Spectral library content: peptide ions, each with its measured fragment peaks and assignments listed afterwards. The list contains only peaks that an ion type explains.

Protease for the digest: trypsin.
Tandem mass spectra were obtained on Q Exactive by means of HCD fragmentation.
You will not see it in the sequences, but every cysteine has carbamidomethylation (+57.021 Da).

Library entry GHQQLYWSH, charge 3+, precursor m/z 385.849
#1 101.072 | 8 immonium Q
#2 110.072 | 47 immonium H
#3 136.076 | 100 immonium Y
#4 156.077 | 65 y1
#5 159.092 | 8 immonium W
#6 167.093 | 25 a2
#7 195.087 | 13 b2
#8 225.099 | 14 y2-H2O
#9 243.109 | 41 y2
#10 323.145 | 14 b3
#11 429.189 | 19 y3
#12 451.205 | 26 b4
#13 564.290 | 9 b5
#14 592.253 | 9 y4
How sure: confident, 99%